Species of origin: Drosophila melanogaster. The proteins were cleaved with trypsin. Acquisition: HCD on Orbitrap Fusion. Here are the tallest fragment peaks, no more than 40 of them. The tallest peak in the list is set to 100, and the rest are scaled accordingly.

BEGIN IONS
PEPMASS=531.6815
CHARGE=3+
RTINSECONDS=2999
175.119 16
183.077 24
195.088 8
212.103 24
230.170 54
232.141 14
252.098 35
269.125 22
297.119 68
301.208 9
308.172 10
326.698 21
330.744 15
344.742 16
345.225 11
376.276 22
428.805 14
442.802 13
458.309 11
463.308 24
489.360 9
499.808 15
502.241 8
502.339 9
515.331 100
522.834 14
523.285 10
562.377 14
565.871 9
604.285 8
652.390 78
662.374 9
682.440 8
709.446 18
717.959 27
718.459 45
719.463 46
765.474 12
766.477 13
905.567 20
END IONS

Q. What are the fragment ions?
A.
m/z 230.170: cleaved tag
m/z 463.308: y2
m/z 376.276: y1
m/z 905.567: y6
m/z 709.446: y4
m/z 344.742: b2^2
m/z 562.377: y3
m/z 442.802: b4^2
m/z 565.871: b6^2

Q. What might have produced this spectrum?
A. [TMT6plex]-TK[TMT6plex]PVFVSK[TMT6plex]
Chance of being right: 99%

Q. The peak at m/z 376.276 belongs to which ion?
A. m/z 376.276 corresponds to y1, i.e. the last residue (K), charge 1+.